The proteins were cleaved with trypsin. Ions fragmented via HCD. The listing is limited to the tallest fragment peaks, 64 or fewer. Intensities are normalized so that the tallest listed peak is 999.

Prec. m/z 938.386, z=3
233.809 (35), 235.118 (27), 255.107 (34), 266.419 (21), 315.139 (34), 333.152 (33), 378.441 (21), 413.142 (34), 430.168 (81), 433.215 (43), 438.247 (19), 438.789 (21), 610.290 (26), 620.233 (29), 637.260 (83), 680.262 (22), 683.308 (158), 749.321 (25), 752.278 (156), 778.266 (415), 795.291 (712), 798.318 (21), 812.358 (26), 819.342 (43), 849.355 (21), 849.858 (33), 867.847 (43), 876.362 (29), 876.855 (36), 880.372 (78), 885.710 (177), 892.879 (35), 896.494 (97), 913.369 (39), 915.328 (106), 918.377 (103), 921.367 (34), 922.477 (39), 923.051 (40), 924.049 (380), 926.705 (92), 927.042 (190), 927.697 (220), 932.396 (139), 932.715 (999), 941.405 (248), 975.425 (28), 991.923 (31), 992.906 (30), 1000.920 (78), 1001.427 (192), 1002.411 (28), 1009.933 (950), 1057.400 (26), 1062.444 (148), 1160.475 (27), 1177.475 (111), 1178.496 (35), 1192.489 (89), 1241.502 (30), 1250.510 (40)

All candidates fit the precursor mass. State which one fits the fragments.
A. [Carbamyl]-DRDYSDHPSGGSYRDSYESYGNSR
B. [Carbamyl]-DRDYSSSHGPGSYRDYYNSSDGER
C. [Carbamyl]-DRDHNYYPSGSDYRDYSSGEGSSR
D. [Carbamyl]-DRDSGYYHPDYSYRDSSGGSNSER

(A)
b and y ions matched in the spectrum: 16 for A, 4 for B, 3 for C and 4 for D.

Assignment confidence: 99%
Fragment matches: 235.118 = int. HP, 315.139 = b2, 333.152 = y6-H2O^2, 413.142 = b3-NH3, 430.168 = b3, 433.215 = y4, 680.262 = b5, 683.308 = y6, 778.266 = b6-NH3, 795.291 = b6, 812.358 = y7, 849.355 = y15^2, 849.858 = y15^2 iso1, 867.847 = b15-NH3^2, 876.362 = b15^2, 885.710 = y23^3, 892.879 = y16^2, 915.328 = b7-NH3, 932.396 = parent-H2O^3, 932.715 = parent-NH3^3, 941.405 = y17^2, 975.425 = y8, 1000.920 = y18-H2O^2, 1001.427 = y18-NH3^2, 1009.933 = y18^2, 1057.400 = b18-NH3^2, 1062.444 = y9, 1177.475 = y10, 1192.489 = y21^2, 1241.502 = y22-NH3^2